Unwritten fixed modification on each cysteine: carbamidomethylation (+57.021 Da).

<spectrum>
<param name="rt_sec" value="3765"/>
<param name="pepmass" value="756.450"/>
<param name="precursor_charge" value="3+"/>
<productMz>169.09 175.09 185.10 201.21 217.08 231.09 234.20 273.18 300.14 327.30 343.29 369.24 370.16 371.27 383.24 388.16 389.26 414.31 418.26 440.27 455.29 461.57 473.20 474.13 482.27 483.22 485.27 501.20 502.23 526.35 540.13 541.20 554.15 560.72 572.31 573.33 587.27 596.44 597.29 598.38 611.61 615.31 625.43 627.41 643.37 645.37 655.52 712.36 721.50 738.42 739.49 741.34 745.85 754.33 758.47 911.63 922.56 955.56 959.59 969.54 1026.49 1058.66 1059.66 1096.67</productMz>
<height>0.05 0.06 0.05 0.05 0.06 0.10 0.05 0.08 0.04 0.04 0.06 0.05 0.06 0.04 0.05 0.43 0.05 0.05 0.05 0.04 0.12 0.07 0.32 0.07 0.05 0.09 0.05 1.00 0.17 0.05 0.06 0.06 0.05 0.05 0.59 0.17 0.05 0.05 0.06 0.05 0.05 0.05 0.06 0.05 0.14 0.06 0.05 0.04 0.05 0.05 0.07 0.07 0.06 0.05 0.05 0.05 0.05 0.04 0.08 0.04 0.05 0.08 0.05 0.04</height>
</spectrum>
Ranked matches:
1. KVAKVEPAVSSIVNSIQVLASK, probable
PTMs: none | Calculated mass: 2266.3260 Da | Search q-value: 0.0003 | Protein match: Ribosome-binding protein 1 (Rrbp1, Q99PL5) | Position in protein: 145-166 | Precursor neutral mass: 2266.328 Da
Peak assignments: {"y2+": 234.20, "y4+": 418.26, "b5+": 526.35, "y6+": 645.37, "b6+": 655.52, "b9+": 922.56, "y9+": 959.59, "y10+": 1058.66, "y10+ isotope": 1059.66, "b11+": 1096.67}

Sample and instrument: The sample originates from Mus musculus. The sample was digested using trypsin. Expect fragment mass errors of up to 0.5 m/z.